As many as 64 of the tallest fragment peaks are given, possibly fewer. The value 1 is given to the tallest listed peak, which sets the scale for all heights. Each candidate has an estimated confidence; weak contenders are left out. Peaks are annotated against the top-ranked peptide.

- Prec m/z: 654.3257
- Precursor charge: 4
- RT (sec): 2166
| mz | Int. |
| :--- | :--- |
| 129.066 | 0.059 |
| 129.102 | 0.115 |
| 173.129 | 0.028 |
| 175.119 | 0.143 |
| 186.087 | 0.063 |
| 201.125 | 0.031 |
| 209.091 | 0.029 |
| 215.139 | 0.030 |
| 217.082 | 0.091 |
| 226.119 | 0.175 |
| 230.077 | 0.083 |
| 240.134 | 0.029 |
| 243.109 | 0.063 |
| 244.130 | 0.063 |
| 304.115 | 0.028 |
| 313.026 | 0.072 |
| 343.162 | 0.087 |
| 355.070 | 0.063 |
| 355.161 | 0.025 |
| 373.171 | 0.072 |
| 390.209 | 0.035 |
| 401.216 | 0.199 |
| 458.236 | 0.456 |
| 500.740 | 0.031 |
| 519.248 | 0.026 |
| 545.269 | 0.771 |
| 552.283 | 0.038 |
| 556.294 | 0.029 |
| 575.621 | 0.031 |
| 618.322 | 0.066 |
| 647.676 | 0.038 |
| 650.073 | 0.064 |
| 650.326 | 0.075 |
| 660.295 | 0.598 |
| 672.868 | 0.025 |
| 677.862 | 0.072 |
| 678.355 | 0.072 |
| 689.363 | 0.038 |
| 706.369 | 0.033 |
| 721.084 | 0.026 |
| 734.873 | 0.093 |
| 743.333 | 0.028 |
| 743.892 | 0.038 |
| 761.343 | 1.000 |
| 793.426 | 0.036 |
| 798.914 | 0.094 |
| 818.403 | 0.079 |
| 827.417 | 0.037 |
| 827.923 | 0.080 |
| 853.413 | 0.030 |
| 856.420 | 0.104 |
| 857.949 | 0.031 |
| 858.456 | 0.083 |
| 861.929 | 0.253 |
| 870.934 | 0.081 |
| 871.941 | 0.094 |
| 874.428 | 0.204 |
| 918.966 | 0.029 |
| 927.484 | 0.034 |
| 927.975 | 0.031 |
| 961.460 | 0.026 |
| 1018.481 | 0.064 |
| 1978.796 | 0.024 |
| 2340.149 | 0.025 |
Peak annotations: 175.119 is y1 +R, 401.216 is y3 +PE, 458.236 is y4 +G, 545.269 is y5 +S, 660.295 is y6 +D, 761.343 is y7 +T, 874.428 is y8 +L, 961.460 is y9 +S, 1018.481 is y10 +G, 230.077 is b2 +ND, 343.162 is b3 +L, 677.862 is b12++, 706.369 is b13++ +G, 734.873 is b14++ +G, 798.914 is b15++ +Q, 827.417 is b16++ +G, 870.934 is b17++ +S, 927.484 is b18++ +L, 743.333 is y7-H2O, 856.420 is y8-H2O, 500.740 is y10-H2O++, 861.929 is b17-H2O++, 918.966 is b18-NH3++, 650.073 is precursor-NH3++++, 129.066 is AG internal, 173.129 is LS-CO internal, 186.087 is GQ internal, 201.125 is LS internal, 215.139 is LT internal, 217.082 is TD internal, 243.109 is GGQ internal, 304.115 is TDS internal, 650.326 is precursor-NH3++++ isotope
Suggested sequence: NDLNKRVQDLSAGGQGSLTDSGPER
Confidence: 0.99
Calculated monoisotopic mass: 2613.2743 Da | Share of listed intensity explained: 76% | Bond coverage: 14 of 24

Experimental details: Material from Homo sapiens was analysed. Proteolytic enzyme: trypsin. Peptides were fragmented with HCD.